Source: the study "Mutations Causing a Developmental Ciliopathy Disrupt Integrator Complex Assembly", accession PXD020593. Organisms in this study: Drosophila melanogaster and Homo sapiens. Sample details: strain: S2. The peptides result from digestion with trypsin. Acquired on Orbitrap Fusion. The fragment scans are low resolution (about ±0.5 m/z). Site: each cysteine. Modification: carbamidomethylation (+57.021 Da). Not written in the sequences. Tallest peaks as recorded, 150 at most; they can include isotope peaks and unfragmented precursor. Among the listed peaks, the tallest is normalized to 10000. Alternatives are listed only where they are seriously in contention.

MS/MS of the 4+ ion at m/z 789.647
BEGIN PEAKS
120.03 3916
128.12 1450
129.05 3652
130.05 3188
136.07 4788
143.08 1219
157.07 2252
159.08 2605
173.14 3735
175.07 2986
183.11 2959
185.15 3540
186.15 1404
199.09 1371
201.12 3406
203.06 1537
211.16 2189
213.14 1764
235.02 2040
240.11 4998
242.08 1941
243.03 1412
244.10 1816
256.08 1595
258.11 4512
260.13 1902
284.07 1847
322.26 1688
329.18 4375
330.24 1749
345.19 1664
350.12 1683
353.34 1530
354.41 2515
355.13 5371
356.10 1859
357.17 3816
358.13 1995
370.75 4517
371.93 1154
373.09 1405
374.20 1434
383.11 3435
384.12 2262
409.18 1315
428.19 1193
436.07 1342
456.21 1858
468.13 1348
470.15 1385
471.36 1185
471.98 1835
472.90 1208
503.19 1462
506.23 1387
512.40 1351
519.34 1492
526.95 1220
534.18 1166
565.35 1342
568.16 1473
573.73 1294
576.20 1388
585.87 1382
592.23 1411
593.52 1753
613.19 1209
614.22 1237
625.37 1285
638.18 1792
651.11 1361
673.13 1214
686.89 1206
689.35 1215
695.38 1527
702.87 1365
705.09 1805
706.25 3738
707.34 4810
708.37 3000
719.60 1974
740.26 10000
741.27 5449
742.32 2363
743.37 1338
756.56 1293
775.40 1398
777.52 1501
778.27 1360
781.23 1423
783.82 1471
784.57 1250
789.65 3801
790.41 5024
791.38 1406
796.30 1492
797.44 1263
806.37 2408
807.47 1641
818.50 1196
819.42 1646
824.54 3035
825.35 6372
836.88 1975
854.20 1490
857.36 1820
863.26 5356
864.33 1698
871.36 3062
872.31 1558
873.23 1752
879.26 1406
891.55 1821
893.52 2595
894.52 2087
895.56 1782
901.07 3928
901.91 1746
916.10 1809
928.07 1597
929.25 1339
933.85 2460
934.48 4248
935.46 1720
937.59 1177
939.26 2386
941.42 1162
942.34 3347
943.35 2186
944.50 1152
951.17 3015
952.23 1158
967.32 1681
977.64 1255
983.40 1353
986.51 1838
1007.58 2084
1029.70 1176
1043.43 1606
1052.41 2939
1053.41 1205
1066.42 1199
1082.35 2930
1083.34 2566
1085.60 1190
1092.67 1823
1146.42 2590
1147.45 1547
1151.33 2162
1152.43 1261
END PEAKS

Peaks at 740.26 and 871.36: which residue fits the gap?
The distance between the peaks is 131.10, which fits the residue mass of methionine (M), 131.04.

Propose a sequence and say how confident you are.
VTGVVLDSGDGVTHAVPIYEGFAMPHSIMR, 0.99

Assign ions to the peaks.
y1 +R at 175.07; y4 +SIM at 506.23; y6 +PH at 740.26; y6^2+ at 370.75; y7 +M at 871.36; y8 +A at 942.34; y10 +GF at 1146.42; y24^3+ at 863.26; b2 +VT at 201.12; b3 +G at 258.11; b4 +V at 357.17; b5 +V at 456.21; b28^3+ at 951.17; y1-H2O at 157.07; b2-H2O at 183.11; b3-H2O at 240.11; a2 at 173.14; y25^3+ or y16-H2O^2+ at 901.07; imm(F) at 120.03; imm(Y) at 136.07; y6 M+1 at 741.27; y7 M+1 at 872.31; y10 M+1 at 1147.45

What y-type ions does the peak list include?
y1, y4, y6, y7, y8, y10 and y24.